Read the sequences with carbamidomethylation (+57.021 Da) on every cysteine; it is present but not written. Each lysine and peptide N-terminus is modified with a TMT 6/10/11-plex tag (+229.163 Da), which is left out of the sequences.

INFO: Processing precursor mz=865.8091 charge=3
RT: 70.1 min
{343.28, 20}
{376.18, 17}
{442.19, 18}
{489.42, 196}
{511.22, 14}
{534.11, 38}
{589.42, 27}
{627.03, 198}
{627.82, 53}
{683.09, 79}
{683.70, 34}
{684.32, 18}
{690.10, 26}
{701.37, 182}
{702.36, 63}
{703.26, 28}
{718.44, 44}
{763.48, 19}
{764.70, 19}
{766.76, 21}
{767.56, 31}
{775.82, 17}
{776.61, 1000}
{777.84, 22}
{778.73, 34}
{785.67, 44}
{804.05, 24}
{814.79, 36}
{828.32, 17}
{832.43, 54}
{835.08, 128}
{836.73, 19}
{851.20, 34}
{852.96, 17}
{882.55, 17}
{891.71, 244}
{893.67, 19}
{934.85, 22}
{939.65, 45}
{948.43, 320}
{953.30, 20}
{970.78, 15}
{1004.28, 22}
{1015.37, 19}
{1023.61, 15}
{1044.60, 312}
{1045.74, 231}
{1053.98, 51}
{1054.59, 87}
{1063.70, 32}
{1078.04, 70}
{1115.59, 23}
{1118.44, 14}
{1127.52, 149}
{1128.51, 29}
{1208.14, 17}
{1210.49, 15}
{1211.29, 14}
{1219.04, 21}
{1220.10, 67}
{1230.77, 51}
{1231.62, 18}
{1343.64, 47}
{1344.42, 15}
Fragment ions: no assignments
Candidate: unidentified

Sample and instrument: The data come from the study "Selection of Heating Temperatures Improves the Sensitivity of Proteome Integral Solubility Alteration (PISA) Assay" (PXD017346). The sample was obtained from Homo sapiens. enzyme=trypsin. The spectra come from Orbitrap Fusion, and fragmentation was by CID. MS2 resolution: low (0.5 m/z tolerance).